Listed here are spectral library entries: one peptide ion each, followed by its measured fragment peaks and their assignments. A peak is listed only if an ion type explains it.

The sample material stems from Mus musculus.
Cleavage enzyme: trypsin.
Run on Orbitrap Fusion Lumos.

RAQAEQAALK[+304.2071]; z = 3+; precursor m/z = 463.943
productMz:278.645 | intensity:9 | label:b5(2+)
productMz:305.214 | intensity:19 | label:intact tag
productMz:356.204 | intensity:17 | label:b3
productMz:399.246 | intensity:14 | label:a4
productMz:410.214 | intensity:7 | label:b4-NH3
productMz:427.241 | intensity:31 | label:b4
productMz:451.319 | intensity:100 | label:y1
productMz:528.288 | intensity:23 | label:a5
productMz:556.283 | intensity:70 | label:b5
productMz:564.403 | intensity:35 | label:y2
productMz:635.441 | intensity:12 | label:y3
productMz:656.347 | intensity:19 | label:a6
productMz:667.315 | intensity:6 | label:b6-NH3
productMz:684.341 | intensity:53 | label:b6
productMz:727.384 | intensity:40 | label:a7
productMz:755.378 | intensity:29 | label:b7
productMz:798.421 | intensity:29 | label:a8
productMz:826.415 | intensity:16 | label:b8
Est. probability: 99%

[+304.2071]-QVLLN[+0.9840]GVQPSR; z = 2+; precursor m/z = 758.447
productMz:157.097 | intensity:2 | label:internal GV
productMz:158.092 | intensity:2 | label:y1-NH3
productMz:175.118 | intensity:9 | label:y1
productMz:245.123 | intensity:3 | label:y2-NH3
productMz:305.214 | intensity:7 | label:intact tag
productMz:342.176 | intensity:17 | label:y3-NH3
productMz:359.203 | intensity:9 | label:y3
productMz:405.277 | intensity:4 | label:a1
productMz:433.272 | intensity:16 | label:b1
productMz:470.235 | intensity:2 | label:y4-NH3
productMz:487.261 | intensity:2 | label:y4
productMz:504.345 | intensity:3 | label:a2
productMz:532.340 | intensity:12 | label:b2
productMz:586.330 | intensity:2 | label:y5
productMz:625.339 | intensity:3 | label:y6-H2O
productMz:626.324 | intensity:2 | label:y6-NH3
productMz:643.351 | intensity:100 | label:y6
productMz:645.424 | intensity:9 | label:b3
productMz:740.367 | intensity:4 | label:y7-H2O
productMz:741.351 | intensity:4 | label:y7-NH3
productMz:871.460 | intensity:3 | label:y8
productMz:873.535 | intensity:5 | label:b5
productMz:930.555 | intensity:4 | label:b6
productMz:984.545 | intensity:5 | label:y9
productMz:1029.620 | intensity:2 | label:b7
productMz:1083.612 | intensity:4 | label:y10
Est. probability: 99%

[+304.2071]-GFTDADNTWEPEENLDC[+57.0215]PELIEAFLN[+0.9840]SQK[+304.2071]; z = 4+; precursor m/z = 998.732
productMz:120.080 | intensity:36 | label:imm F
productMz:159.091 | intensity:59 | label:imm W
productMz:199.107 | intensity:21 | label:internal EP-CO
productMz:227.102 | intensity:60 | label:internal EP
productMz:228.134 | intensity:13 | label:internal NL
productMz:243.133 | intensity:11 | label:internal EL
productMz:305.214 | intensity:32 | label:intact tag
productMz:340.186 | intensity:26 | label:internal PEL
productMz:356.145 | intensity:18 | label:internal EPE
productMz:362.236 | intensity:16 | label:b1
productMz:387.133 | intensity:12 | label:internal C[+57.0215]PE
productMz:451.320 | intensity:100 | label:y1
productMz:470.188 | intensity:23 | label:internal PEEN
productMz:509.304 | intensity:22 | label:b2
productMz:579.378 | intensity:15 | label:y2
productMz:583.270 | intensity:11 | label:internal PEENL
productMz:610.351 | intensity:14 | label:b3
productMz:666.410 | intensity:35 | label:y3
productMz:698.298 | intensity:16 | label:internal PEENLD
productMz:725.378 | intensity:65 | label:b4
productMz:781.437 | intensity:49 | label:y4
productMz:796.415 | intensity:33 | label:b5
productMz:894.521 | intensity:14 | label:y5
productMz:911.441 | intensity:44 | label:b6
productMz:1025.486 | intensity:23 | label:b7
productMz:1041.591 | intensity:10 | label:y6
productMz:1108.521 | intensity:22 | label:b8-H2O
productMz:1126.532 | intensity:22 | label:b8
Est. probability: 99%